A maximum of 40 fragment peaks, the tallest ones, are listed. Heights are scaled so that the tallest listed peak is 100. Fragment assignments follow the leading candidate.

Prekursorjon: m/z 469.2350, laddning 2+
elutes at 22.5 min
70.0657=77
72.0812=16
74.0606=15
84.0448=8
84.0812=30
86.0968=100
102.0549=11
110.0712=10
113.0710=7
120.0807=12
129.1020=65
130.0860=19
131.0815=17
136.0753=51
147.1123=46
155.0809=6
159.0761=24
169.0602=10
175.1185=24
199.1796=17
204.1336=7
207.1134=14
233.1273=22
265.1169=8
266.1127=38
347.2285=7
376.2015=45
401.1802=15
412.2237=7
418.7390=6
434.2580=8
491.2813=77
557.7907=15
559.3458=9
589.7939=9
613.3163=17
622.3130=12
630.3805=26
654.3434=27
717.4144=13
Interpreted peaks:
147.1123,y1+ +K
347.2285,y3+ +SI
434.2580,y4+ +S
491.2813,y5+ +G
654.3434,y6+ +Y
376.2015,y7++ +P
129.1020,y1-H2O+
130.0860,y1-NH3+
169.0602,b2-H2O+
266.1127,b3-H2O+
102.0549,a1+
159.0761,a2+
155.0809,GP internal
70.0657,imm P
84.0448,imm E-H2O
84.0812,imm K-NH3
86.0968,imm L/I
136.0753,imm Y
Call: EGPYGSSIK, confident, 99%
Modified residues: none; Molecular formula: C41H64N10O15; Theoretical neutral mass: 936.4553 Da; Mass error: +0.2 ppm; Explained intensity: 69%; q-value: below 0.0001; Species: Nasonia vitripennis; Neutral mass: 936.455 Da; Order not fixed by the main ion series: E1-G2, S7-I8

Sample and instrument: Sampled organism(s): Nasonia vitripennis. The sample was digested using trypsin. Instrument | Q Exactive HF.